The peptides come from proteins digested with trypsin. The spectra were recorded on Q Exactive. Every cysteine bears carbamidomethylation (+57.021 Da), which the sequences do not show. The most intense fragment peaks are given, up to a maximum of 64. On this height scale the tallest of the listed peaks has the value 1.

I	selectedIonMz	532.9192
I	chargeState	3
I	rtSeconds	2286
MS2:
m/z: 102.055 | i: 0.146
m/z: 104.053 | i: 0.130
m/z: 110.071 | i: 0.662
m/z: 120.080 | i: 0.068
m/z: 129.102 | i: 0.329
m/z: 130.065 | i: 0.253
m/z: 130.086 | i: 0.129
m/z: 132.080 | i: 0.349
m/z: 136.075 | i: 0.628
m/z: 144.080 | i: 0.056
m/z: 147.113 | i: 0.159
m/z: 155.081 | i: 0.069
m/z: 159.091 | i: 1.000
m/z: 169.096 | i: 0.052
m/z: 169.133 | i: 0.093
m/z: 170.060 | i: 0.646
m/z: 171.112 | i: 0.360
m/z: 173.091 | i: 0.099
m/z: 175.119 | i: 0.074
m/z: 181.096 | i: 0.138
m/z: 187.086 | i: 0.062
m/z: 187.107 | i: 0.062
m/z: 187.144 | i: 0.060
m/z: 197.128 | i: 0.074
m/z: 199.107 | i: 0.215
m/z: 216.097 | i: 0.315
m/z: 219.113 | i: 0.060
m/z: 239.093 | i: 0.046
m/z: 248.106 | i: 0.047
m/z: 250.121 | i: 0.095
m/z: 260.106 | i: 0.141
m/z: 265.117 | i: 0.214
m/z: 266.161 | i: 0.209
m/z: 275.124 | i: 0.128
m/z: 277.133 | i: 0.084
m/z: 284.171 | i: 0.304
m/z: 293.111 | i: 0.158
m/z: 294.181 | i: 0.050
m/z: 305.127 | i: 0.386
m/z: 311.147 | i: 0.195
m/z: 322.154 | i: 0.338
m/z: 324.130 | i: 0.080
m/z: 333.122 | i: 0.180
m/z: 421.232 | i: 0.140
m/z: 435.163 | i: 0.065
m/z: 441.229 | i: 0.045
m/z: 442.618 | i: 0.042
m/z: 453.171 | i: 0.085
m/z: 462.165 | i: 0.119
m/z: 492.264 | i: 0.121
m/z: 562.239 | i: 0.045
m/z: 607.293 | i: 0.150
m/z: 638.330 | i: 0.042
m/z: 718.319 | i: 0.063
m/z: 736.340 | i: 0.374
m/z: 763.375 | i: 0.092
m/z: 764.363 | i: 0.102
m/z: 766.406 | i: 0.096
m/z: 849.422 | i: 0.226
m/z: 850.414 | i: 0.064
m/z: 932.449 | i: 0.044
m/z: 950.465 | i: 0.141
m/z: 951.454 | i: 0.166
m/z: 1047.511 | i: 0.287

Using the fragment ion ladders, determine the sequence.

The uncharged mass of the precursor at m/z 532.9192 (3+) is 1595.736 Da.

In the y series, reading runs from the C-terminus and begins at water plus a proton (19.018):
y1 147.113: +128.095 = K
y2 284.171: +137.058 = H
y3 421.232: +137.061 = H
y4 492.264: +71.032 = A
y5 607.293: +115.029 = D
y6 736.340: +129.047 = E
y7 849.422: +113.082 = L/I
y8 950.465: +101.043 = T
y9 1047.511: +97.046 = P
From the final y ion to the full peptide (MH+): 549.23 = residues left unassigned

These steps get as far as (549.23 Da)PTLEDAHHK, leaving the gaps open. Leu and Ile weigh the same, so both are written L.

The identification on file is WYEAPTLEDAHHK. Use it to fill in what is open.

549.23: WYEA, 549.222 by calculation
Calculated mass 1595.737 Da; observed 1595.736 Da.

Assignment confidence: 99%
Fragment annotation: 102.055 E immonium, 110.071 H immonium, 129.102 y1-H2O, 130.086 y1-NH3, 136.075 Y immonium, 147.113 y1, 159.091 W immonium, 169.096 int AP, 171.112 int PT-CO, 181.096 int PT-H2O, 199.107 int PT, 265.117 int YE-CO, 266.161 y2-H2O, 275.124 int HH, 284.171 y2, 293.111 int YE, 322.154 a2, 324.130 int DAH, 421.232 y3, 453.171 int EDAH, 492.264 y4, 607.293 y5, 718.319 y6-H2O, 736.340 y6, 849.422 y7, 932.449 y8-H2O, 950.465 y8, 1047.511 y9